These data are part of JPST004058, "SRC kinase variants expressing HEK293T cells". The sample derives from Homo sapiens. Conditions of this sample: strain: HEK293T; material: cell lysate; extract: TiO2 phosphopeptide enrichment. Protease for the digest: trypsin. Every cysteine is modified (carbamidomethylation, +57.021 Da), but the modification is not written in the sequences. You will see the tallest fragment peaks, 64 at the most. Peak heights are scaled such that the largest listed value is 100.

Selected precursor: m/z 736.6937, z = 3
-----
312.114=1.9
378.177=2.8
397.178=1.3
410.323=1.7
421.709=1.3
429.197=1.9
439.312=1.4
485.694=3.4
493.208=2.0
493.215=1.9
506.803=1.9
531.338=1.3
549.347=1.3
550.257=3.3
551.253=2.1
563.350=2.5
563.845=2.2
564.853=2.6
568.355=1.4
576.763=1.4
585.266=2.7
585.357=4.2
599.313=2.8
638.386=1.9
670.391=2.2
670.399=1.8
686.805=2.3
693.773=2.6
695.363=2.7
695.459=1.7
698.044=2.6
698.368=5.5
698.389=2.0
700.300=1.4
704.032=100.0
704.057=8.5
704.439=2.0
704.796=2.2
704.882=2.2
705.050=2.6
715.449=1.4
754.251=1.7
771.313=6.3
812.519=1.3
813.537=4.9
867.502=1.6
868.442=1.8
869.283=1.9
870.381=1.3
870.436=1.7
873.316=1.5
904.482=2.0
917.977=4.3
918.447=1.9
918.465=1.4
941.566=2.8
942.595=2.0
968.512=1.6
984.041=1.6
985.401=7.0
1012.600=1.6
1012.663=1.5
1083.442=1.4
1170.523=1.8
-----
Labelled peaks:
585.357,y5+
812.519,y7+
941.566,y8+
1012.600,y9+
506.803,y9++
563.350,y10++
670.399,y12++
754.251,b5+
869.283,b6+
397.178,b3-H3PO4+
771.313,b6-H3PO4+
870.381,b7-H3PO4+
985.401,b8-H3PO4+
493.208,b8-H3PO4++
585.266,b10-H3PO4++
868.442,b15-H3PO4++
917.977,b16-H3PO4++
704.032,precursor-H3PO4+++
429.197,int(DLAE)
Proposed peptide: [Acetyl]-S[Phospho]REMQDVDLAEVKPLVEK
Match confidence: 99%
Elemental formula: C91H155N24O35PS
Theoretical neutral mass: 2207.0545 Da
Error: +2.2 ppm
Explained intensity: 59%
Bond coverage: 7 of 17
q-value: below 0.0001
Protein match: Protein NDRG1 (NDRG1, Q92597)
Species: Homo sapiens
Residues the ladder does not order: S1-Q5, V7-D8, V12-K13, P14-K18